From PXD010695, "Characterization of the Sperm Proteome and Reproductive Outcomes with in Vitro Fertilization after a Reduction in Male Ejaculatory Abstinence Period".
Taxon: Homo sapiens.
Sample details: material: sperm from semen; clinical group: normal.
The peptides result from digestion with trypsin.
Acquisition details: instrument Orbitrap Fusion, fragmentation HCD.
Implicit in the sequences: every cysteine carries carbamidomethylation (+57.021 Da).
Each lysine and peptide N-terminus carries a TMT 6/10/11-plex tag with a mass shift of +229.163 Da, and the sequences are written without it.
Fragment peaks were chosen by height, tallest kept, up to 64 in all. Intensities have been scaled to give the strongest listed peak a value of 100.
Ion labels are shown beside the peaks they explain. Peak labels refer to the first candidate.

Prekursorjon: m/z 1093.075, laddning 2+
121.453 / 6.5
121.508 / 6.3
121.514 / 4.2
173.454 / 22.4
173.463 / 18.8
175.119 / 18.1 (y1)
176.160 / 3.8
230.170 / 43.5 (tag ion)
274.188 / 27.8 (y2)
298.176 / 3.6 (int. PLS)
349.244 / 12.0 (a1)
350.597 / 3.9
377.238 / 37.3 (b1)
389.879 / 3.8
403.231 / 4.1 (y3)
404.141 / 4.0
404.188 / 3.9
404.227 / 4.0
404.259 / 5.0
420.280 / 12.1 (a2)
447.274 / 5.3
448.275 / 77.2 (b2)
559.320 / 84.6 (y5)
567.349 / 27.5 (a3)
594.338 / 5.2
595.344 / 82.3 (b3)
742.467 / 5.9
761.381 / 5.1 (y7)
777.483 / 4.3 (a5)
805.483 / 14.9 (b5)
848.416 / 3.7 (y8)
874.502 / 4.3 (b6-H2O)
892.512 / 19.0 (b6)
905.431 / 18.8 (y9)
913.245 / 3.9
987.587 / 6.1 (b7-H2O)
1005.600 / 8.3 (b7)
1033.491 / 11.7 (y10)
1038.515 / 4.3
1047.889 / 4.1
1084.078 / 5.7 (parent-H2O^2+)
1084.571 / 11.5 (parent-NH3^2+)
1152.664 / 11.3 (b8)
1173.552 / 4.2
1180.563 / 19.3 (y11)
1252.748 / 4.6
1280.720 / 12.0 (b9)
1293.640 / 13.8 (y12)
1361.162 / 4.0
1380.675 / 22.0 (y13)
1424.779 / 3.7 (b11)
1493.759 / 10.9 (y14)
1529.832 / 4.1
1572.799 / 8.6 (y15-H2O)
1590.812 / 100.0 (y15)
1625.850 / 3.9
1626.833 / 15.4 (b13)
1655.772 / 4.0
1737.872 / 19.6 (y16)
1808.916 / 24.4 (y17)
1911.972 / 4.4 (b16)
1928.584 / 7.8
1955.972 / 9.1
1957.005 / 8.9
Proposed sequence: FAFPLSLFQGSSDGVEVR (99%)
Elemental formula: C98[13C]4H154N23[15N]O29; Explained intensity: 83%; Bond coverage: 15 of 17; Protein: Translation initiation factor eIF2B subunit epsilon (EIF2B5, Q13144); Protein's organism: Homo sapiens; Neutral mass: 2184.135 Da